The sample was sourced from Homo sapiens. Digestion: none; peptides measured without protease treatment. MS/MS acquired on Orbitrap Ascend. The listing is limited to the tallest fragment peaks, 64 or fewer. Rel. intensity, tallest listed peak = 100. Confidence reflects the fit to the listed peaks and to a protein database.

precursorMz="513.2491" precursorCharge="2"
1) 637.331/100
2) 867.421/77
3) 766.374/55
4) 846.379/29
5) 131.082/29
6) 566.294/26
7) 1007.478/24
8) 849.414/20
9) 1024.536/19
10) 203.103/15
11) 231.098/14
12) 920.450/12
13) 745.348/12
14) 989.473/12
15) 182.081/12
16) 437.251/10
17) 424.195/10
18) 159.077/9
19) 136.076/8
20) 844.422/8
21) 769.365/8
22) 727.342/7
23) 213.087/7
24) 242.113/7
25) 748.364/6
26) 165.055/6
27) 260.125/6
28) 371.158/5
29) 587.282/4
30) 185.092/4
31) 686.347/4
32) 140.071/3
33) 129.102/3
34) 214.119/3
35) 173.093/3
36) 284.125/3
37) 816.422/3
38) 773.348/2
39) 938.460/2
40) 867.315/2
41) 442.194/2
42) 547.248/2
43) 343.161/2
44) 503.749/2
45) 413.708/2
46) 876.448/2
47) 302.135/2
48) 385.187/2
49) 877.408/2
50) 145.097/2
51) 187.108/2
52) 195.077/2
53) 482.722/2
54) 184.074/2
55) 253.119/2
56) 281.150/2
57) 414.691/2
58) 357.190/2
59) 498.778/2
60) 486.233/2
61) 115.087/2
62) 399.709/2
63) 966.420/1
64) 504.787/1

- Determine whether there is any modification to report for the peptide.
  No, none.

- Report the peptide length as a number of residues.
  The peptide is 9 residues long.

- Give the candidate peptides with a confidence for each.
  SATEAERVY
Estimated confidence: confident

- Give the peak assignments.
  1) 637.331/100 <y5>
2) 867.421/77 <y7>
3) 766.374/55 <y6>
4) 846.379/29 <?>
5) 131.082/29 <a2>
6) 566.294/26 <y4>
7) 1007.478/24 <?>
8) 849.414/20 <y7-H2O>
9) 1024.536/19 <?>
10) 203.103/15 <int. TE-CO>
11) 231.098/14 <int. TE>
12) 920.450/12 <y8-H2O>
13) 745.348/12 <b7>
14) 989.473/12 <?>
15) 182.081/12 <y1>
16) 437.251/10 <y3>
17) 424.195/10 <?>
18) 159.077/9 <b2>
19) 136.076/8 <imm. Y>
20) 844.422/8 <b8>
21) 769.365/8 <?>
22) 727.342/7 <b7-H2O>
23) 213.087/7 <int. TE-H2O>
24) 242.113/7 <b3-H2O>
25) 748.364/6 <y6-H2O>
26) 165.055/6 <?>
27) 260.125/6 <b3>
28) 371.158/5 <b4-H2O>
29) 587.282/4 <?>
30) 185.092/4 <?>
31) 686.347/4 <?>
32) 140.071/3 <?>
33) 129.102/3 <?>
34) 214.119/3 <?>
35) 173.093/3 <int. AT>
36) 284.125/3 <int. ATE-H2O>
37) 816.422/3 <a8>
38) 773.348/2 <?>
39) 938.460/2 <y8>
40) 867.315/2 <?>
41) 442.194/2 <b5-H2O>
42) 547.248/2 <?>
43) 343.161/2 <?>
44) 503.749/2 <?>
45) 413.708/2 <b8-H2O 2+>
46) 876.448/2 <?>
47) 302.135/2 <int. ATE>
48) 385.187/2 <?>
49) 877.408/2 <?>
50) 145.097/2 <int. AT-CO>
51) 187.108/2 <?>
52) 195.077/2 <?>
53) 482.722/2 <?>
54) 184.074/2 <?>
55) 253.119/2 <?>
56) 281.150/2 <y2>
57) 414.691/2 <?>
58) 357.190/2 <int. AER>
59) 498.778/2 <?>
60) 486.233/2 <int. EAER>
61) 115.087/2 <?>
62) 399.709/2 <?>
63) 966.420/1 <?>
64) 504.787/1 <?>

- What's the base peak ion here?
  m/z 637.331 corresponds to y5, i.e. the last 5 residues (AERVY), charge 1+.

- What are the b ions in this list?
  b2, b3, b7 and b8.

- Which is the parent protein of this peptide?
  Proline-serine-threonine phosphatase-interacting protein 1 (PSTPIP1, O43586), residues 183 to 191.

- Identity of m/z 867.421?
  m/z 867.421 = y7; the last 7 residues (TEAERVY), charge 1+.